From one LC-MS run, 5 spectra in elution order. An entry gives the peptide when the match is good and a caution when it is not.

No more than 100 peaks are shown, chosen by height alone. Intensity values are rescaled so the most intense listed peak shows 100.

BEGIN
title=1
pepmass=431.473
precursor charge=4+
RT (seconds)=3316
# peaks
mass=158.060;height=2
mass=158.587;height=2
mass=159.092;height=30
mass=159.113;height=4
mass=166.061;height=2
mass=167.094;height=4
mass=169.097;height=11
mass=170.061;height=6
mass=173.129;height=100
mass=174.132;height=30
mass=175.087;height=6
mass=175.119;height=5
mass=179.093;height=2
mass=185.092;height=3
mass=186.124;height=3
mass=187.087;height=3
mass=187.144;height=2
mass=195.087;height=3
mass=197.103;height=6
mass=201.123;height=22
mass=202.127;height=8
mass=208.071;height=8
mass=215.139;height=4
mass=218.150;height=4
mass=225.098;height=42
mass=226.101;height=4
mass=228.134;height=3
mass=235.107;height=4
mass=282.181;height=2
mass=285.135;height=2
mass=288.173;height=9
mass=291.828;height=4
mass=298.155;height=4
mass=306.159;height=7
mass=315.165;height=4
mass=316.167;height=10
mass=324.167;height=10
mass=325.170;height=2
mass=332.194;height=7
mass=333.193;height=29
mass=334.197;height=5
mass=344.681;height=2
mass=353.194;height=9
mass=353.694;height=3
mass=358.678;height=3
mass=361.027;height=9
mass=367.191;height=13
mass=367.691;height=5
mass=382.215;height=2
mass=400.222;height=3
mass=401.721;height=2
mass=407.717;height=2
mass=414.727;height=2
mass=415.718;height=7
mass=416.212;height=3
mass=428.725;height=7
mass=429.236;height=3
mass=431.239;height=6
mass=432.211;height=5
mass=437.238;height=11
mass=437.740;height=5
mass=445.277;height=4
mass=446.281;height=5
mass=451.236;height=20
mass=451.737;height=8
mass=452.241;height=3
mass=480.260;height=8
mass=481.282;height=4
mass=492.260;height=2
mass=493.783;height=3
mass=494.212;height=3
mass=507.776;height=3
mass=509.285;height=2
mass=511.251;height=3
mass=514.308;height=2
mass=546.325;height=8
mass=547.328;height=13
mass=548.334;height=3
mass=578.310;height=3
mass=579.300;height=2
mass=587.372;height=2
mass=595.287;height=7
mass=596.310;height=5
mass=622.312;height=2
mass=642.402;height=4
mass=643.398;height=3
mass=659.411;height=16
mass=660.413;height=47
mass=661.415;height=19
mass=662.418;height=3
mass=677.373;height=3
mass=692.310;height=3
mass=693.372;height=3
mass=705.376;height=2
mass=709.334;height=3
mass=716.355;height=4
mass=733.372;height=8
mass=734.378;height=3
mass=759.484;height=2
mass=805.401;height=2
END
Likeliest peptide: SHVSK[Carbamidomethyl]HPALNDFWK (confidence 60%); SHVSKH[Carbamidomethyl]PALNDFWK (confidence 10%); none of these (confidence 30%)
Observed mass: 1721.863 Da
Peak labels (top candidate):
m/z 333.19: y2
m/z 480.26: y3
m/z 595.29: y4
m/z 709.33: y5
m/z 225.10: b2
m/z 324.17: b3
m/z 596.31: b5
m/z 733.37: b6
m/z 367.19: b6^2
m/z 415.72: b7^2
m/z 451.24: b8^2
m/z 507.78: b9^2
m/z 622.31: b11^2
m/z 316.17: y2-17
m/z 158.59: y2-17^2
m/z 692.31: y5-17
m/z 306.16: b3-18
m/z 578.31: b5-18
m/z 716.36: b6-17
m/z 358.68: b6-17^2
m/z 197.10: a2
m/z 705.38: a6
m/z 282.18: PAL internal
m/z 509.29: HVSK[Carbamidomethyl] internal
m/z 511.25: PALND internal
m/z 159.09: imm. W
m/z 226.10: b2 iso1
m/z 325.17: b3 iso1
m/z 334.20: y2 iso1
m/z 367.69: b6^2 iso1
m/z 451.74: b8^2 iso1
m/z 452.24: b8^2 iso2
m/z 734.38: b6 iso1

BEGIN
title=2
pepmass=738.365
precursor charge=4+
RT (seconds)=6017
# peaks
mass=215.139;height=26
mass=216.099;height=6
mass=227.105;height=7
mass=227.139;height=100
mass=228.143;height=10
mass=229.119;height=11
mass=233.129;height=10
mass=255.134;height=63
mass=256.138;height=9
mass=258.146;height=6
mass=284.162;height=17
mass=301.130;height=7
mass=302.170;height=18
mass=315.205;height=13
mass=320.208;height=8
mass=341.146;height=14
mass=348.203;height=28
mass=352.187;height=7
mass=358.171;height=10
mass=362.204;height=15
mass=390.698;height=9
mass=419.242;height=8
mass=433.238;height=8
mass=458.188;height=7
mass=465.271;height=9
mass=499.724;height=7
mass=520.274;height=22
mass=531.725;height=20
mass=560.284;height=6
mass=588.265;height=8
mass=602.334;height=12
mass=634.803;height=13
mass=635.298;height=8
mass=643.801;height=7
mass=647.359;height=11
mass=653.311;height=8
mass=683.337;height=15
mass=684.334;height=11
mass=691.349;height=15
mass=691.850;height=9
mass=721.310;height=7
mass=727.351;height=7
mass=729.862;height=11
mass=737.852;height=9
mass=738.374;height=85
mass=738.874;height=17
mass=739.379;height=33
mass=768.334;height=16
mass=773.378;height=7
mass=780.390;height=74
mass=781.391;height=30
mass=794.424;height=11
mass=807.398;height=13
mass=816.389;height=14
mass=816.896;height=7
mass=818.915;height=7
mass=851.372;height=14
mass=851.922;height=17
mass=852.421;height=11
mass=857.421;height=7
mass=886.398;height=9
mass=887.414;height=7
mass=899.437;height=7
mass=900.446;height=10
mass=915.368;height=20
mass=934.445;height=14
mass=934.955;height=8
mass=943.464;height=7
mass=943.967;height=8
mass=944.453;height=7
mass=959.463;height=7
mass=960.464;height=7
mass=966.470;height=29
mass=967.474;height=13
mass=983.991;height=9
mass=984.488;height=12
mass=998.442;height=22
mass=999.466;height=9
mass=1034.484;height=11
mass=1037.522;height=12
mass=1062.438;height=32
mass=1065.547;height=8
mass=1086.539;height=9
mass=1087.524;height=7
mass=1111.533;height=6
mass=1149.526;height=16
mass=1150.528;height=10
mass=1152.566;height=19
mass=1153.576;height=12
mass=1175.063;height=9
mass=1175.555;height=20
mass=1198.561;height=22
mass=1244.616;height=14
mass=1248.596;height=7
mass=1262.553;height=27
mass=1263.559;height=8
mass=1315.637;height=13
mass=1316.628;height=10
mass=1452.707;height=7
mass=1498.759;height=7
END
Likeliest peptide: [Delta:H(2)C(2)]-VEPLHPDQDQTLVHYSVWPYSASQK (confidence 85%); none of these (confidence 15%)
Share of listed intensity explained: 50%
Observed mass: 2949.431 Da
Peak labels:
m/z 362.20: y3
m/z 433.24: y4
m/z 520.27: y5
m/z 683.34: y6
m/z 780.39: y7
m/z 390.70: y7^2
m/z 966.47: y8
m/z 1065.55: y9
m/z 1152.57: y10
m/z 1315.64: y11
m/z 1452.71: y12
m/z 1175.06: y20^2
m/z 899.44: y23^3
m/z 255.13: b2
m/z 352.19: b3
m/z 465.27: b4
m/z 602.33: b5
m/z 643.80: b11^2
m/z 1498.76: b13
m/z 943.46: b16^2
m/z 258.15: y2-17
m/z 634.80: b11-18^2
m/z 691.35: b12-18^2
m/z 934.45: b16-18^2
m/z 983.99: b17-18^2
m/z 227.14: a2
m/z 215.14: TL internal
m/z 216.10: SQ internal
m/z 227.11: EP internal
m/z 301.13: HY internal
m/z 341.15: PDQ internal
m/z 348.20: PLH internal
m/z 560.28: PLHPD internal
m/z 228.14: a2 iso1
m/z 256.14: b2 iso1
m/z 684.33: y6 iso1
m/z 691.85: b12-18^2 iso1
m/z 781.39: y7 iso1
m/z 934.96: b16-18^2 iso1
m/z 943.97: b16^2 iso1
m/z 967.47: y8 iso1
m/z 984.49: b17-18^2 iso1
m/z 1153.58: y10 iso1
m/z 1175.56: y20^2 iso1

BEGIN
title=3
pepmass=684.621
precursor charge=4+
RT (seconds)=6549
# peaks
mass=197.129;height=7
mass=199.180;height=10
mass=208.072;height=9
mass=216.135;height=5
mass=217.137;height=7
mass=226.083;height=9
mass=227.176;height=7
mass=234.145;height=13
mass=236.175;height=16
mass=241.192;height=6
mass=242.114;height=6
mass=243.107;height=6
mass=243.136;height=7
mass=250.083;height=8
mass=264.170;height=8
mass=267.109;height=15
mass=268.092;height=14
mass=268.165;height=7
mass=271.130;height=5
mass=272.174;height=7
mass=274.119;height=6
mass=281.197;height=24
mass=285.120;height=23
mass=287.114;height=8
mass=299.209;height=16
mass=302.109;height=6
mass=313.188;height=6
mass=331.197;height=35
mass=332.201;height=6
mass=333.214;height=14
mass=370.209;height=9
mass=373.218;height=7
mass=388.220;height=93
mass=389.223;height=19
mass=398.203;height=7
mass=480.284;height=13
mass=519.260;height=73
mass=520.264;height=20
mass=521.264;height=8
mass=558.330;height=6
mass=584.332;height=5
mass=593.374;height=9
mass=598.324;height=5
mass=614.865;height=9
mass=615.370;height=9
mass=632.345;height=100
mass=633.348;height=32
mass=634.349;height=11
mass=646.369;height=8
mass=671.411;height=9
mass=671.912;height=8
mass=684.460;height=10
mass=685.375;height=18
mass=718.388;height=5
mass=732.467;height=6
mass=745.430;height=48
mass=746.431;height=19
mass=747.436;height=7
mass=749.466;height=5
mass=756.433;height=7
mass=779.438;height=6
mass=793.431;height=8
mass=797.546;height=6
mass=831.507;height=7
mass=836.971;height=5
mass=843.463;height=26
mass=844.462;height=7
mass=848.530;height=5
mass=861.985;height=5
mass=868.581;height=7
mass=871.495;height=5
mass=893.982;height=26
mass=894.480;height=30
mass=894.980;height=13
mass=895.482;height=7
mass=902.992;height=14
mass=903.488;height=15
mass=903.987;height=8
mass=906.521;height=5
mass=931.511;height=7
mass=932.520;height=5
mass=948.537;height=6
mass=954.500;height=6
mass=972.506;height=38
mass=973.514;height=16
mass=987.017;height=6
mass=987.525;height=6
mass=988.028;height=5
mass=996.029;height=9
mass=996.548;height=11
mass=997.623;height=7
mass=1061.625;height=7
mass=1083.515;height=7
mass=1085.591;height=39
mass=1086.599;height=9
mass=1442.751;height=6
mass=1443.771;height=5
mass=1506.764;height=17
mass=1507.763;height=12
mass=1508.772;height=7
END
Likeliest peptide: [Acetyl]-KKPVALLM[Oxidation]HGLLGSADDWLLMGPSK (confidence 35%); none of these (confidence 65%)
Observed mass: 2734.455 Da
Peak labels:
m/z 234.15: y2
m/z 331.20: y3
m/z 388.22: y4
m/z 519.26: y5
m/z 632.35: y6
m/z 745.43: y7
m/z 373.22: y7^2
m/z 931.51: y8
m/z 299.21: b2
m/z 902.99: b17^2
m/z 996.03: b18^2
m/z 216.14: y2-18
m/z 313.19: y3-18
m/z 370.21: y4-18
m/z 281.20: b2-18
m/z 558.33: b10-18^2
m/z 614.87: b11-18^2
m/z 671.41: b12-18^2
m/z 893.98: b17-18^2
m/z 987.02: b18-18^2
m/z 197.13: PV internal
m/z 199.18: LL-28 internal
m/z 227.18: LL internal
m/z 242.11: GPS internal
m/z 268.17: PVA internal
m/z 332.20: y3 iso1
m/z 389.22: y4 iso1
m/z 520.26: y5 iso1
m/z 521.26: y5 iso2
m/z 615.37: b11-18^2 iso1
m/z 633.35: y6 iso1
m/z 634.35: y6 iso2
m/z 671.91: b12-18^2 iso1
m/z 746.43: y7 iso1
m/z 747.44: y7 iso2
m/z 894.48: b17-18^2 iso1
m/z 894.98: b17-18^2 iso2
m/z 895.48: b17-18^2 iso3
m/z 903.49: b17^2 iso1
m/z 903.99: b17^2 iso2
m/z 932.52: y8 iso1
m/z 987.53: b18-18^2 iso1
m/z 988.03: b18-18^2 iso2

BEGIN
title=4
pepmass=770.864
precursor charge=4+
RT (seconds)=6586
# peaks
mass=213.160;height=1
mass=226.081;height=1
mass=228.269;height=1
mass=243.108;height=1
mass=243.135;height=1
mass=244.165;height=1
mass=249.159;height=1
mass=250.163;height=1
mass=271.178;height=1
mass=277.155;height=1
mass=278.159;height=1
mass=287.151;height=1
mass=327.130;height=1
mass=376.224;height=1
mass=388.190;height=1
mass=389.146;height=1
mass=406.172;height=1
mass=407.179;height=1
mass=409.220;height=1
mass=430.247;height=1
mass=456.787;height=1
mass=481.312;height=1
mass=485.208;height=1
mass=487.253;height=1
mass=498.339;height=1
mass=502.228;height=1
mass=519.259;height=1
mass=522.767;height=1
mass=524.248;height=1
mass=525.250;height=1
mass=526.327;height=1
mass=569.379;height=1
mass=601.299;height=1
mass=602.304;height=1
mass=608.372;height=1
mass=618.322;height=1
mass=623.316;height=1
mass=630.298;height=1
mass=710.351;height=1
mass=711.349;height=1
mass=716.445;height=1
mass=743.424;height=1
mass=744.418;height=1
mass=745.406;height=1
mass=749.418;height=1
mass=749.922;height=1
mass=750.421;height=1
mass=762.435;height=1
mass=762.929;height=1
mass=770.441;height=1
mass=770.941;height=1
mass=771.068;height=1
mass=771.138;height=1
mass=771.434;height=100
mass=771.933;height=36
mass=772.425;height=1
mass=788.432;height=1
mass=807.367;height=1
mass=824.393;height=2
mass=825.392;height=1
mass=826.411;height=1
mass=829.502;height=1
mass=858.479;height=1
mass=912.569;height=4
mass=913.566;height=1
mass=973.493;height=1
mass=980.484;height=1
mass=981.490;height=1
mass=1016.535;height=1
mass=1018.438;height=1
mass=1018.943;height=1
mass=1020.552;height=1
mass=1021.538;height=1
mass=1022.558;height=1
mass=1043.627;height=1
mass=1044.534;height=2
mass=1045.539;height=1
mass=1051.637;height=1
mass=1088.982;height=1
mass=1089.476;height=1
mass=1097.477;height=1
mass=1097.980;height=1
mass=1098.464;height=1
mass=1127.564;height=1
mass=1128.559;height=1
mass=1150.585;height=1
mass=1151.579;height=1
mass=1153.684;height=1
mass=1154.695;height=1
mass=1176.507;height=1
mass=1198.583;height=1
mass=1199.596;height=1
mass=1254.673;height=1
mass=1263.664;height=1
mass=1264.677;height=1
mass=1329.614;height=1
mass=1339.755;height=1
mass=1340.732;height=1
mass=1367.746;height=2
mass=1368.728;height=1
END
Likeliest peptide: NQYLVLGVGTNWN[Ammonia-loss]GDHMAFGVNSVDSFR (confidence 35%); NQYLVLGVGTN[Ammonia-loss]WNGDHMAFGVNSVDSFR (confidence 35%); none of these (confidence 30%)
Observed mass: 3079.427 Da
Peak labels (top candidate):
m/z 409.22: y3
m/z 524.25: y4
m/z 623.32: y5
m/z 710.35: y6
m/z 824.39: y7
m/z 980.48: y9
m/z 1127.56: y10
m/z 1198.58: y11
m/z 1329.61: y12
m/z 1018.44: y18^2
m/z 1097.48: y20^2
m/z 243.11: b2
m/z 406.17: b3
m/z 519.26: b4
m/z 618.32: b5
m/z 788.43: b7
m/z 807.37: y7-17
m/z 1088.98: y20-17^2
m/z 226.08: b2-17
m/z 389.15: b3-17
m/z 502.23: b4-17
m/z 601.30: b5-17
m/z 376.22: YLV internal
m/z 525.25: y4 iso1
m/z 711.35: y6 iso1
m/z 825.39: y7 iso1
m/z 981.49: y9 iso1
m/z 1018.94: y18^2 iso1
m/z 1089.48: y20-17^2 iso1
m/z 1097.98: y20^2 iso1
m/z 1128.56: y10 iso1
m/z 1199.60: y11 iso1

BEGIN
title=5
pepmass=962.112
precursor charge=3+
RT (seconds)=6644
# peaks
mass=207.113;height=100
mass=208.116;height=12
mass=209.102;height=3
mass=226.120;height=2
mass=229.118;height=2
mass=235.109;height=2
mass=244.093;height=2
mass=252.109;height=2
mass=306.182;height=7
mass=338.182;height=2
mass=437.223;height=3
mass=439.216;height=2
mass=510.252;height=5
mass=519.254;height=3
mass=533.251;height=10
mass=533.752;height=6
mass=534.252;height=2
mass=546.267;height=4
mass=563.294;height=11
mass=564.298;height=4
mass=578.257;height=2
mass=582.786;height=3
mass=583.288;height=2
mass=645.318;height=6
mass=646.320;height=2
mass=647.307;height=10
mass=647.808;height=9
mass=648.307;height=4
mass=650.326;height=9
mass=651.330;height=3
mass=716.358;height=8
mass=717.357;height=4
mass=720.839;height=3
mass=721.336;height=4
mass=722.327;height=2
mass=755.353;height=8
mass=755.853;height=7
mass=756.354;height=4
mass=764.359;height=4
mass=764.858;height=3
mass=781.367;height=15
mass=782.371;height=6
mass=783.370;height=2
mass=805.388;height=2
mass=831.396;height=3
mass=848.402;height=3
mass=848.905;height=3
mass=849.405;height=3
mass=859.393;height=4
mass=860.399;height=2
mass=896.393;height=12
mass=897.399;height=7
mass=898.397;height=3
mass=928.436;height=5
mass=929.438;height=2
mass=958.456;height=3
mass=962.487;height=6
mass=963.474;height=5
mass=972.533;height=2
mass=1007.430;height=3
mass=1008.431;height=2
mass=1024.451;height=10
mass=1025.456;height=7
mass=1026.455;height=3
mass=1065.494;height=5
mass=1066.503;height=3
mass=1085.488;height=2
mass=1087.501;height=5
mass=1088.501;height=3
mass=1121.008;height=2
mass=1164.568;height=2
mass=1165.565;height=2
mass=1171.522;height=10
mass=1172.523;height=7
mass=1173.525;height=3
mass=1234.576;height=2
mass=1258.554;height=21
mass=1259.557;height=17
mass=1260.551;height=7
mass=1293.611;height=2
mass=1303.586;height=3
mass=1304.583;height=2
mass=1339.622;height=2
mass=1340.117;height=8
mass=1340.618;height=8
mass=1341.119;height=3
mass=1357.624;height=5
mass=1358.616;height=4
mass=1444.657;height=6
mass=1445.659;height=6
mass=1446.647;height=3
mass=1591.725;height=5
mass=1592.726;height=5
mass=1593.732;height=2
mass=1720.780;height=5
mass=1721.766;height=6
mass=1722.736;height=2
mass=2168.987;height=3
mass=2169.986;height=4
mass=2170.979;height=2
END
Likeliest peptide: not identified
Observed mass: 2883.314 Da

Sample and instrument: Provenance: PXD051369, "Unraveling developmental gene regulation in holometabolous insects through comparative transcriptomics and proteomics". Organism: Bombyx mori. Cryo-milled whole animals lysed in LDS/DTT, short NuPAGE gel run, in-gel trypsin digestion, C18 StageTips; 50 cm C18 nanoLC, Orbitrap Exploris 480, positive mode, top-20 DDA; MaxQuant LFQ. Digestion was done with trypsin. Data were collected with HCD fragmentation on Orbitrap Exploris 480.